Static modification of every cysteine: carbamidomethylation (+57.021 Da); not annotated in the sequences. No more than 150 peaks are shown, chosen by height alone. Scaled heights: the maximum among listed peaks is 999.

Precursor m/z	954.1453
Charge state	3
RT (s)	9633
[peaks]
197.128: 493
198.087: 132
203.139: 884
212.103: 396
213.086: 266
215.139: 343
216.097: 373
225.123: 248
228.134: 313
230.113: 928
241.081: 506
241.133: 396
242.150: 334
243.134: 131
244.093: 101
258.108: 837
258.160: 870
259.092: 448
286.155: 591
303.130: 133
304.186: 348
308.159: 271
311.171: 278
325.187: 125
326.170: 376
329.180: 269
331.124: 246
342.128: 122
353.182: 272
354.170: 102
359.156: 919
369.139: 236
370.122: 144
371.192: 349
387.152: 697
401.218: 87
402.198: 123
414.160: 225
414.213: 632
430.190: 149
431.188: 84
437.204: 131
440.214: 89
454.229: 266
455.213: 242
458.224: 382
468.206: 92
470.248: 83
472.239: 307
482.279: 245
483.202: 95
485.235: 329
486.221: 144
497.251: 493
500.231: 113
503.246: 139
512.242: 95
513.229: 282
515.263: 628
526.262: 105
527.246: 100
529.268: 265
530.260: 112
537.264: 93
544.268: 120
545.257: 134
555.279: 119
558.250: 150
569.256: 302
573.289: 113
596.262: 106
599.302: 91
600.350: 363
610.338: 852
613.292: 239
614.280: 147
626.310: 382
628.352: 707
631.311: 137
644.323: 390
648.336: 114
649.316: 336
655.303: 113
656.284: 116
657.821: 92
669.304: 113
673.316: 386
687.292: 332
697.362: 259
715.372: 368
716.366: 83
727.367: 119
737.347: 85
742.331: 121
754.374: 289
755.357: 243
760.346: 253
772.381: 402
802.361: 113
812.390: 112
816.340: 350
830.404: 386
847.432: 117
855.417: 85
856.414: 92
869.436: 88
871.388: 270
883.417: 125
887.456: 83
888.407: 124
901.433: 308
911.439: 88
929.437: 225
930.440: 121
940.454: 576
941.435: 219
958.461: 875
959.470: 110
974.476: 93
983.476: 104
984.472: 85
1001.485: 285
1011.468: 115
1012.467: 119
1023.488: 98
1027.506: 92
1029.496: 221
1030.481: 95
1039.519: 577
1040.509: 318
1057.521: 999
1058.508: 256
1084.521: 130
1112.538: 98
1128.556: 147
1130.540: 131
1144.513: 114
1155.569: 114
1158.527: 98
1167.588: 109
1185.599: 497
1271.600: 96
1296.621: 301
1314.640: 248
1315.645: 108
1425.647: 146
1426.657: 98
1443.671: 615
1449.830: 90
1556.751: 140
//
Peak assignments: 203.139 is y2; 304.186 is y3; 286.155 is b2; 414.213 is b3; 515.263 is b4; 628.352 is b5; 715.372 is b6; 830.404 is b7; 958.461 is b8; 1057.521 is b9; 1185.599 is b10; 1314.640 is b11; 1443.671 is b12; 1556.751 is b13; 497.251 is b4-H2O; 610.338 is b5-H2O; 697.362 is b6-H2O; 812.390 is b7-H2O; 940.454 is b8-H2O; 941.435 is b8-NH3; 1039.519 is b9-H2O; 1040.509 is b9-NH3; 1167.588 is b10-H2O; 1296.621 is b11-H2O; 1425.647 is b12-H2O; 258.160 is a2; 600.350 is a5; 303.130 is int(QSS); 311.171 is int(VQT-H2O); 329.180 is int(VQT); 331.124 is int(SDQ); 353.182 is int(ELQ-H2O); 359.156 is int(TQE); 369.139 is int(QEE-H2O); 371.192 is int(ELQ); 387.152 is int(QEE); 402.198 is int(SSQV); 430.190 is int(SDQV); 431.188 is int(QSSQ); 458.224 is int(ELQS); 472.239 is int(TQEL); 485.235 is int(QVQE); 486.221 is int(VQEE); 500.231 is int(QEEL); 959.470 is b8 M+1; 1315.645 is b11 M+1; 1426.657 is b12-H2O M+1
First choice: WVQTLSDQVQEELQSSQVTQELTAL 0.98
PTMs: none
Molecular formula: C123H198N32O46
Calculated monoisotopic mass: 2859.4138 Da
Precursor error: +0.1 ppm
Share of listed intensity explained: 47%
Order taken from the database: W1-V2, Q14-L22, A24-L25

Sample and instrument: Proteolysis was carried out with trypsin. The instrument in this experiment was Q Exactive Plus.